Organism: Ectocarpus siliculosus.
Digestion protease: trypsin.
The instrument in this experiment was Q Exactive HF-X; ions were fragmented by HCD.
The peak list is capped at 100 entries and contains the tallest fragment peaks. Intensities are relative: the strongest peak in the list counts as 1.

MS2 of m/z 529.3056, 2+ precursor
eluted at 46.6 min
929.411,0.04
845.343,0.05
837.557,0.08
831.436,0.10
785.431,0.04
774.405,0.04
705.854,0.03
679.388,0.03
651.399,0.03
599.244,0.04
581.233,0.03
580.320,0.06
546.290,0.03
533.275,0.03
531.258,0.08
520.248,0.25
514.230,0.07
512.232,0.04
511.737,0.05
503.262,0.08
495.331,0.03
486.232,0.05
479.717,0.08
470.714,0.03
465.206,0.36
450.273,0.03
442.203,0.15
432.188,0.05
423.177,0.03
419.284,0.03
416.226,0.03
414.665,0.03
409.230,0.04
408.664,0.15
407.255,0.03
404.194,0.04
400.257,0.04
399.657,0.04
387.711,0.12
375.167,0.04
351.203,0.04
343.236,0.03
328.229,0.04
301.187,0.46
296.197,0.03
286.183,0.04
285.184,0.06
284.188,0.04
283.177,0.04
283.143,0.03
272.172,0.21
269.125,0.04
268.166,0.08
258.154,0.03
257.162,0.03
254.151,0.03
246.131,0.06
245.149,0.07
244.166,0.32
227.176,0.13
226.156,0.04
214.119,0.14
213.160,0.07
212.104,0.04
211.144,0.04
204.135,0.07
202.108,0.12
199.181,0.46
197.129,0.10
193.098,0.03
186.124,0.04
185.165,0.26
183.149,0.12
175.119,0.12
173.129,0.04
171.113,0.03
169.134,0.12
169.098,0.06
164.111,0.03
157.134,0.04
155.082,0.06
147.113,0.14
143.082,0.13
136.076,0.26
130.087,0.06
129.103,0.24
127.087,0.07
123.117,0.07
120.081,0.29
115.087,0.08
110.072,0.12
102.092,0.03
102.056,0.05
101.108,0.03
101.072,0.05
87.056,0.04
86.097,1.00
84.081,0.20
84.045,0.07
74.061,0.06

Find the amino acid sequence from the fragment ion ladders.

The precursor ion (m/z 529.3056, charge 2+) has a neutral mass of 1056.597 Da.

y-ion ladder, read starting at the C-terminus, from H2O plus a proton (19.018):
y1 147.113: +128.095 = K
y2 204.135: +57.022 = G
y3 301.187: +97.052 = P
y4 400.257: +99.070 = V
y ion 831.436: +431.179 = a gap of unknown composition
Beyond the last y ion, up to the whole peptide (MH+): 226.17 = maybe L/I + L/I

These steps get as far as [gap 226.17][gap 431.179]VPGK, leaving the gaps open.

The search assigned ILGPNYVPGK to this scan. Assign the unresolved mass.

Gap 226.17 -> IL (226.168)
Gap 431.179 -> GPNY (431.180)
Whole peptide: calculated 1056.597 Da, measured 1056.597.

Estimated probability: 99%
Interpreted peaks: imm(K-NH3) at 84.081, imm(L/I) at 86.097, imm(N) at 87.056, imm(K) at 101.108, y1-H2O+ at 129.103, y1-NH3+ at 130.087, imm(Y) at 136.076, y1+ at 147.113, y2-H2O+ at 186.124, a2+ at 199.181, y2+ at 204.135, b2+ at 227.176, internal VPG at 254.151, internal LGP at 268.166, internal GPN at 269.125, y3-H2O+ at 283.177, y3+ at 301.187, internal PNY at 375.167, y7++ at 387.711, y4+ at 400.257, y8++ at 416.226, internal GPNY at 432.188, y5-NH3+ at 546.290, y8+ at 831.436